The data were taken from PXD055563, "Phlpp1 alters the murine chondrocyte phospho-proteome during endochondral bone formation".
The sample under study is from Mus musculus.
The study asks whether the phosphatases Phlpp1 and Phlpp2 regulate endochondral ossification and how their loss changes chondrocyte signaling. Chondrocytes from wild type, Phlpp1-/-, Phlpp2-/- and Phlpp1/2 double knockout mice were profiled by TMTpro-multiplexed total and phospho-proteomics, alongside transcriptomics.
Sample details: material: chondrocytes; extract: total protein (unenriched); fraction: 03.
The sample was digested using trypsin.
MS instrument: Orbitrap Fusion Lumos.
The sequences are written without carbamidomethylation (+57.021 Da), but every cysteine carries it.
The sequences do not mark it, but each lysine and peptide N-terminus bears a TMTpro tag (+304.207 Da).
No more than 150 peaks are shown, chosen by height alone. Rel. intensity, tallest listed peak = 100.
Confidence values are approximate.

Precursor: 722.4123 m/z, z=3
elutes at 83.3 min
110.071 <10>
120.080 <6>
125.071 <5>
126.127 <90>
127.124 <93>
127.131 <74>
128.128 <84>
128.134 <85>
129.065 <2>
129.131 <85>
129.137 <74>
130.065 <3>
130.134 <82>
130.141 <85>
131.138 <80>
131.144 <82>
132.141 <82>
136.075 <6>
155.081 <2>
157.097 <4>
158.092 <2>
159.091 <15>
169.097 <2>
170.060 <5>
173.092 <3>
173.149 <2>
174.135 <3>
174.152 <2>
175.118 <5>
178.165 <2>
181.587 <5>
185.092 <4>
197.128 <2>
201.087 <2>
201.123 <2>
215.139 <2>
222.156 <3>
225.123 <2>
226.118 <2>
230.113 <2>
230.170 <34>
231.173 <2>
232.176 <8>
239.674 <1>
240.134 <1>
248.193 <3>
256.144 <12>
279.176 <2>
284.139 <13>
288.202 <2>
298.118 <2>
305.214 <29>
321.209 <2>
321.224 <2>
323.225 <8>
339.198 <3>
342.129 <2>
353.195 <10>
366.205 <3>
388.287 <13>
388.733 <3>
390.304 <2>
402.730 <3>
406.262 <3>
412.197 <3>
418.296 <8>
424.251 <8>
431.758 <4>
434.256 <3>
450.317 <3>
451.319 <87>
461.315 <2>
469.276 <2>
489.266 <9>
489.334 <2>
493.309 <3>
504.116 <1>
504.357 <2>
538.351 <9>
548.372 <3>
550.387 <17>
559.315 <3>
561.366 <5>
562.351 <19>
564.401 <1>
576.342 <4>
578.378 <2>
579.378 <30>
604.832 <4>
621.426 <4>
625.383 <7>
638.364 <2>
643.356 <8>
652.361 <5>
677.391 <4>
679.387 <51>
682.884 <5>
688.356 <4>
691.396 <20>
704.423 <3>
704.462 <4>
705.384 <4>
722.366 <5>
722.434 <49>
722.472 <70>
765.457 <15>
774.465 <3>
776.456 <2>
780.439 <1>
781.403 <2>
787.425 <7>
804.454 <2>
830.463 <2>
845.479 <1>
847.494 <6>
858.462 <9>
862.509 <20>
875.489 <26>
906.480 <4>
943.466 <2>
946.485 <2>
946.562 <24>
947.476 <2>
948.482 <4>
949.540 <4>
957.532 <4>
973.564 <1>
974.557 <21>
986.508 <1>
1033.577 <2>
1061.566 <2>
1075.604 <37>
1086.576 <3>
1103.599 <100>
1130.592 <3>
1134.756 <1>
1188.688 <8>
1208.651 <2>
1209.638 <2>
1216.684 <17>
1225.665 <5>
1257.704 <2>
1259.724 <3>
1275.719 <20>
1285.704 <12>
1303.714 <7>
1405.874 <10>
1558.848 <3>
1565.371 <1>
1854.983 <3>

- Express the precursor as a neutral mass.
  The m/z less the proton mass (1.00728), all multiplied by 3, is 2164.215 Da.

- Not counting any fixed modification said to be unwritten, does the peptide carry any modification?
  Nope.

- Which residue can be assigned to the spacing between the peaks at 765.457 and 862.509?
  Observed difference: 97.052. Matching residue: proline (P). Residue mass: 97.053.

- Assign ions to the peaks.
  451.319 (y1), 579.378 (y2), 765.457 (y3), 862.509 (y4), 431.758 (y4++), 949.540 (y5), 461.315 (b1), 576.342 (b2), 705.384 (b3), 353.195 (b3++), 804.454 (b4), 402.730 (b4++), 875.489 (b5), 974.557 (b6), 1103.599 (b7), 1216.684 (b8), 1303.714 (b9), 652.361 (b9++), 561.366 (y2-H2O), 562.351 (y2-NH3), 845.479 (y4-NH3), 559.315 (b2-NH3), 688.356 (b3-NH3), 787.425 (b4-NH3), 858.462 (b5-NH3), 957.532 (b6-NH3), 1086.576 (b7-NH3), 1285.704 (b9-H2O), 643.356 (b9-H2O++), 677.391 (a3), 776.456 (a4), 847.494 (a5), 946.562 (a6), 1075.604 (a7), 1188.688 (a8), 1275.719 (a9), 157.097 (int(SP-CO)), 185.092 (int(SP)), 201.123 (int(LS)), 256.144 (int(PW-CO)), 284.139 (int(PW)), 412.197 (int(PWQ)), 159.091 (imm. W), 305.214 (whole tag), 126.127 (reporter), 127.124 (reporter), 127.131 (reporter), 128.128 (reporter), 128.134 (reporter), 129.131 (reporter), 129.137 (reporter), 130.134 (reporter), 130.141 (reporter), 131.138 (reporter), 131.144 (reporter), 132.141 (reporter)

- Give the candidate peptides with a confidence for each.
  RDEVAVELSPWQK
Assignment confidence: high, 99%

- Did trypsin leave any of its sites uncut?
  Total missed: 1 (after R1).

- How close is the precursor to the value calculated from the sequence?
  Compared with the calculated m/z (722.4119), the error amounts to +0.6 ppm.

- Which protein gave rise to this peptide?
  Nuclear transcription factor, X-box binding-like 1 (Nfxl1, E9Q8I7), residues 881 to 893.